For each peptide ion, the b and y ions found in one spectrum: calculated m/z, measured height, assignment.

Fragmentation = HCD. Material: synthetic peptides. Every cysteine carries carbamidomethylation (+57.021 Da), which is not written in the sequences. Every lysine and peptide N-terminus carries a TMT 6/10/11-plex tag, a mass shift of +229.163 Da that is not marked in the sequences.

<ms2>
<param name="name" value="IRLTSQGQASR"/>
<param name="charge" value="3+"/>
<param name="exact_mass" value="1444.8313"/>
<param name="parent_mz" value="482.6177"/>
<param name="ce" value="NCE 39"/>
<mz_values>175.119 250.181 262.151 333.188 343.254 400.763 461.247 464.793 493.303 499.355 518.268 552.299 557.333 646.327 733.359 800.519 834.406 947.490 985.599 1113.658</mz_values>
<intensity_values>999 270 150 180 350 80 60 160 280 40 539 40 250 150 280 40 220 140 80 50</intensity_values>
<ann>"y1" "b2(2+)" "y2" "y3" "b1" "b5(2+)" "y4" "b6(2+)" "b7(2+)" "b2" "y5" "y10(2+)" "b8(2+)" "y6" "y7" "b5" "y8" "y9" "b7" "b8"</ann>
</ms2>

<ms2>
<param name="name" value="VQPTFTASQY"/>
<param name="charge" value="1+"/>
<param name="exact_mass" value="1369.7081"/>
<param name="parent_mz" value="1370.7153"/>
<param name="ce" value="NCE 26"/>
<mz_values>329.239 457.297 655.398 802.466 903.514 914.425 974.551 1042.484 1061.583 1189.641</mz_values>
<intensity_values>240 999 310 559 719 579 819 320 549 859</intensity_values>
<ann>"b1" "b2" "b4" "b5" "b6" "y8" "b7" "y9" "b8" "b9"</ann>
</ms2>

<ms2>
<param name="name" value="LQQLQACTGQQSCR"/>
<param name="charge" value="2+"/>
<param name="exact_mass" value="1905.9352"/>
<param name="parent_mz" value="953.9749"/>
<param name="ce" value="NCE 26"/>
<mz_values>175.119 335.150 343.254 422.182 471.313 550.240 599.371 678.299 712.456 735.320 782.851 836.368 840.514 911.551 996.399 1067.436 1071.582 1172.630 1195.494 1229.651 1308.578 1357.710 1436.637 1485.768 1564.695 1572.800 1732.831</mz_values>
<intensity_values>330 100 999 240 759 190 719 70 799 260 90 270 839 559 539 769 310 250 759 100 460 240 450 210 559 70 90</intensity_values>
<ann>"y1" "y2" "b1" "y3" "b2" "y4" "b3" "y5" "b4" "y6" "y13(2+)" "y7" "b5" "b6" "y8" "y9" "b7" "b8" "y10" "b9" "y11" "b10" "y12" "b11" "y13" "b12" "b13"</ann>
</ms2>

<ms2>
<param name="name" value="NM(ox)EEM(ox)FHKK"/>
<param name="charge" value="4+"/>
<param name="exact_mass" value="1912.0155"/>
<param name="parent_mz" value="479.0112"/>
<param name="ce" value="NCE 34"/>
<mz_values>290.869 339.892 344.213 367.270 376.276 388.904 431.918 435.800 491.249 509.334 513.256 582.852 620.291 647.373 749.334 896.369</mz_values>
<intensity_values>294 118 147 558 235 147 88 999 176 852 29 264 235 59 118 29</intensity_values>
<ann>"y3(3+)" "y4(3+)" "b1" "y2(2+)" "y1" "y5(3+)" "y6(3+)" "y3(2+)" "b2" "y4(2+)" "b8(3+)" "y5(2+)" "b3" "y6(2+)" "b4" "b5"</ann>
</ms2>

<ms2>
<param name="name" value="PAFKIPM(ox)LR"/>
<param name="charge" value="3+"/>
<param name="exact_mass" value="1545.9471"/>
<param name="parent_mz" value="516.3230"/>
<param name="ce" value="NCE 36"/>
<mz_values>175.119 288.203 398.260 451.797 501.820 508.339 532.291 545.328 556.865 575.354 610.873 630.383 645.375 686.925 902.586 1015.670</mz_values>
<intensity_values>589 90 110 709 20 999 70 60 30 40 30 200 60 100 10 10</intensity_values>
<ann>"y1" "y2" "b2" "b4(2+)" "y6(2+)" "b5(2+)" "y4" "b3" "b6(2+)" "y7(2+)" "y8(2+)" "b7(2+)" "y5" "b8(2+)" "b4" "b5"</ann>
</ms2>

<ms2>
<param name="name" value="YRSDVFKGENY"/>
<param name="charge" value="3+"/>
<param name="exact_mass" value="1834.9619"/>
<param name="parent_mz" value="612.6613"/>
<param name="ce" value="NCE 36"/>
<mz_values>182.081 275.171 296.124 318.687 376.200 393.234 425.735 499.269 549.335 677.898 706.409 722.375 751.394 770.930 827.951 839.446 850.462 986.514 997.530 1085.583 1200.610 1287.642</mz_values>
<intensity_values>90 60 60 20 999 50 40 60 20 80 50 40 300 110 60 340 60 120 100 210 30 30</intensity_values>
<ann>"y1" "b2(2+)" "y2" "b3(2+)" "b4(2+)" "b1" "b5(2+)" "b6(2+)" "b2" "b7(2+)" "b8(2+)" "y10(2+)" "b4" "b9(2+)" "b10(2+)" "y5" "b5" "y6" "b6" "y7" "y8" "y9"</ann>
</ms2>

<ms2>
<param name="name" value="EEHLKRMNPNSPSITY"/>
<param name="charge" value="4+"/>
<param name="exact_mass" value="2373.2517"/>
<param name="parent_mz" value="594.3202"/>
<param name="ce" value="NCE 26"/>
<mz_values>182.081 283.129 569.984 598.994 631.345 660.356 698.051 731.733 990.030</mz_values>
<intensity_values>466 433 33 100 11 710 999 577 55</intensity_values>
<ann>"y1" "y2" "b10(3+)" "b11(3+)" "b12(3+)" "b13(3+)" "b14(3+)" "b15(3+)" "b13(2+)"</ann>
</ms2>

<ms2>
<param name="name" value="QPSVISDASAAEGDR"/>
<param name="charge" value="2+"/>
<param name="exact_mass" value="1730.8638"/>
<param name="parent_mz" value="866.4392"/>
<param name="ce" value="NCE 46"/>
<mz_values>175.119 290.146 347.167 358.229 455.282 476.210 542.314 547.247 618.284 641.382 705.316 754.466 776.353 841.498 891.380 956.525 978.412 1091.496 1277.597 1374.650</mz_values>
<intensity_values>999 50 380 739 50 50 250 70 60 310 70 80 519 20 30 70 80 40 20 60</intensity_values>
<ann>"y1" "y2" "y3" "b1" "b2" "y4" "b3" "y5" "y6" "b4" "y7" "b5" "y8" "b6" "y9" "b7" "y10" "y11" "y13" "y14"</ann>
</ms2>

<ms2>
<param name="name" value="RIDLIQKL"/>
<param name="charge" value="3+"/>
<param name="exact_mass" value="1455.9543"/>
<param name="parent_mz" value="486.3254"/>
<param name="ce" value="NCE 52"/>
<mz_values>132.102 193.639 250.181 307.695 364.237 386.271 420.779 489.360 499.355 614.382 617.418 727.466</mz_values>
<intensity_values>20 230 20 999 40 140 10 70 30 220 40 40</intensity_values>
<ann>"y1" "b1(2+)" "b2(2+)" "b3(2+)" "b4(2+)" "b1" "b5(2+)" "y2" "b2" "b3" "y3" "b4"</ann>
</ms2>

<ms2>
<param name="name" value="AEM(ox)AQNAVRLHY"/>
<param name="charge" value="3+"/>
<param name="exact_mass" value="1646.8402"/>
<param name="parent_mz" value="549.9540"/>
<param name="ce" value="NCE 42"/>
<mz_values>182.081 301.207 319.140 430.250 432.224 577.285 588.325 608.819 648.322 665.361 687.394 758.431 776.381 872.474 890.424 961.461 1000.532 1071.569</mz_values>
<intensity_values>110 230 190 999 40 500 100 80 170 40 170 210 30 280 20 10 50 20</intensity_values>
<ann>"y1" "b1" "y2" "b2" "y3" "b3" "y4" "b9(2+)" "b4" "b10(2+)" "y5" "y6" "b5" "y7" "b6" "b7" "y8" "y9"</ann>
</ms2>

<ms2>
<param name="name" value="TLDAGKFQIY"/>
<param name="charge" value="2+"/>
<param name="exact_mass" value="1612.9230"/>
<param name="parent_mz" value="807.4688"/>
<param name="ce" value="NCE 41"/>
<mz_values>182.081 331.218 444.302 464.279 522.826 559.329 596.361 630.366 660.390 687.387 716.932 927.550 984.572 1044.645 1055.609 1170.636 1191.714 1283.720</mz_values>
<intensity_values>20 400 180 20 190 999 200 180 390 180 30 40 70 20 160 60 10 40</intensity_values>
<ann>"y1" "b1" "b2" "y5(2+)" "b6(2+)" "b3" "b7(2+)" "b4" "b8(2+)" "b5" "b9(2+)" "y5" "y6" "b6" "y7" "y8" "b7" "y9"</ann>
</ms2>

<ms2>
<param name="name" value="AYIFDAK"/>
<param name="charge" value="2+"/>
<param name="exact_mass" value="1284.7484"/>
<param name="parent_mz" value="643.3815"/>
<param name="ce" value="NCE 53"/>
<mz_values>301.207 376.276 447.313 464.271 562.340 577.355 709.408 724.423 839.450</mz_values>
<intensity_values>999 100 180 430 20 70 10 10 20</intensity_values>
<ann>"b1" "y1" "y2" "b2" "y3" "b3" "y4" "b4" "b5"</ann>
</ms2>

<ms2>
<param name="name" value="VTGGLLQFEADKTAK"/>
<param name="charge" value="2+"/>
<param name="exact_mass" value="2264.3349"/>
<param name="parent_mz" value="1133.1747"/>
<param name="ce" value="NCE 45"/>
<mz_values>329.239 376.276 430.286 447.313 487.308 544.329 548.361 657.413 770.497 898.556 905.618 1045.624 1091.682 1174.667 1220.725 1360.731 1367.793</mz_values>
<intensity_values>689 370 290 190 300 999 220 639 290 260 300 70 80 50 40 60 40</intensity_values>
<ann>"b1" "y1" "b2" "y2" "b3" "b4" "y3" "b5" "b6" "b7" "y4" "b8" "y6" "b9" "y7" "b11" "y8"</ann>
</ms2>